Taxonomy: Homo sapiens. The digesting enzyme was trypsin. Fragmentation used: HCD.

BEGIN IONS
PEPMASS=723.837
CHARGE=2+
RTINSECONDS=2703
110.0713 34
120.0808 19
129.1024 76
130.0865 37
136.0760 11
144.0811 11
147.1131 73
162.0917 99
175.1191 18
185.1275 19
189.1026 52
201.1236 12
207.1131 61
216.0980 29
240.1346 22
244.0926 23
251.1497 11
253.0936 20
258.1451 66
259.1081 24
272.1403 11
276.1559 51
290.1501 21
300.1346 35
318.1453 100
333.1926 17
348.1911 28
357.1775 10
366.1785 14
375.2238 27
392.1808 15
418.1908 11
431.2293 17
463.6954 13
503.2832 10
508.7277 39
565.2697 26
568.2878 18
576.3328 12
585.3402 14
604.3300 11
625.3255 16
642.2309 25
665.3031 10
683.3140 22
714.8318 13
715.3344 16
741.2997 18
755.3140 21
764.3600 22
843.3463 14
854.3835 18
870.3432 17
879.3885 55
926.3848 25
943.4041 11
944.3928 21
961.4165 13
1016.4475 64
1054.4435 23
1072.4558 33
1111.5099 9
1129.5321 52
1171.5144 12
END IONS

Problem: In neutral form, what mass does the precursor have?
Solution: 1445.659 Da, calculated as (m/z − 1.00728) × 2.

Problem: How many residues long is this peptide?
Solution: It has 11 residues.

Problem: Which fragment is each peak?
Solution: 147.11: y1 +K, 276.16: y2 +E, 375.22: y3 +V, 503.28: y4 +Q, 604.33: y5 +T, 764.36: y6 +C[Carbamidomethyl], 879.39: y7 +D, 1016.45: y8 +H, 508.73: y8(2+), 1129.53: y9 +L, 565.27: y9(2+), 318.15: b2 +[Acetyl]-FQ, 431.23: b3 +L, 568.29: b4 +H, 683.31: b5 +D, 843.35: b6 +C[Carbamidomethyl], 944.39: b7 +T, 1072.46: b8 +Q, 1171.51: b9 +V, 129.10: y1-H2O, 130.09: y1-NH3, 258.15: y2-H2O, 300.13: b2-H2O, 665.30: b5-H2O, 926.38: b7-H2O, 463.70: b7-H2O(2+), 1054.44: b8-H2O, 162.09: a1, 290.15: a2, 714.83: precursor-H2O(2+), 251.15: LH internal, 253.09: HD internal, 357.18: QVE internal, 366.18: LHD internal, 110.07: immonium H, 120.08: immonium F, 715.33: precursor-H2O(2+) 13C

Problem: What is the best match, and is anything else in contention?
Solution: [Acetyl]-FQLHDC[Carbamidomethyl]TQVEK
Certainty: 99%

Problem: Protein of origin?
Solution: Receptor-type tyrosine-protein phosphatase C (PTPRC, P08575), residues 306 to 316.

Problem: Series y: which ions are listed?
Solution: y1, y2, y3, y4, y5, y6, y7, y8 and y9.

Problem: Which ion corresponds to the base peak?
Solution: Ion: b2. m/z: 318.1453. Corresponds to the first 2 residues (FQ), charge 1+.

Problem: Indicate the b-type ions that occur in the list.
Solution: b2, b3, b4, b5, b6, b7, b8 and b9.